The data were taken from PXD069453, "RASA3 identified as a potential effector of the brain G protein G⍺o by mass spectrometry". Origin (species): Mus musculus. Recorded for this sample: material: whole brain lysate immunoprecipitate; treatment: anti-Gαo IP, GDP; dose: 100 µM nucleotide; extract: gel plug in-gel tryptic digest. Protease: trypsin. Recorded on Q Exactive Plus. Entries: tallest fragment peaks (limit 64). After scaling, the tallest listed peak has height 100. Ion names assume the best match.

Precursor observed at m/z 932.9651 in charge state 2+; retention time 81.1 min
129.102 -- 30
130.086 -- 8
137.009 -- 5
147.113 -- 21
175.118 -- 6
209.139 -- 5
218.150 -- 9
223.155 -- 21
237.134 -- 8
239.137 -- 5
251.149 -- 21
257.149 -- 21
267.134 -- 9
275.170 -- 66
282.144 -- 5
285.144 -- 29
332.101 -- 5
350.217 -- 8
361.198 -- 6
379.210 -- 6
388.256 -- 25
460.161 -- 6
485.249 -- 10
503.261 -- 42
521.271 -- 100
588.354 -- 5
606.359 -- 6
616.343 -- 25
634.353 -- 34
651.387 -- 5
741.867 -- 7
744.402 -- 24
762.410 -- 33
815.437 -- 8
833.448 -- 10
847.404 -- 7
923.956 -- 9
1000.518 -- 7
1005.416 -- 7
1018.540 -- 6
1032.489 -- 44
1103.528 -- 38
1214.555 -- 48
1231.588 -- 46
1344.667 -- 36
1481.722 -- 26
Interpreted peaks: y1 (147.113); y2 (218.150); y3 (275.170); y4 (388.256); y8 (847.404); y10 (1032.489); y11 (1103.528); y12 (1231.588); y13 (1344.667); y14 (1481.722); b2 (285.144); b4 (521.271); b5 (634.353); b6 (762.410); b7 (833.448); b9 (1018.540); y1-H2O (129.102); y1-NH3 (130.086); y12-NH3 (1214.555); b2-H2O (267.134); b4-H2O (503.261); b5-H2O (616.343); b6-H2O (744.402); b7-H2O (815.437); b9-H2O (1000.518); a2 (257.149); a5 (606.359); p-H2O^2+ (923.956); internal-VH-CO (209.139); internal-HI-CO (223.155); internal-VH (237.134); internal-HI (251.149); internal-C[Carbamidomethyl]GN (332.101); internal-IVH (350.217); internal-HIQ (379.210); internal-QC[Carbamidomethyl]GN (460.161)
Call: [Acetyl]-EIVHIQAGQC[Carbamidomethyl]GNQIGAK (low); alternatively [Acetyl]-EIVHLQAGQC[Carbamidomethyl]GNQIGAK (low)
Observed mass: 1863.916 Da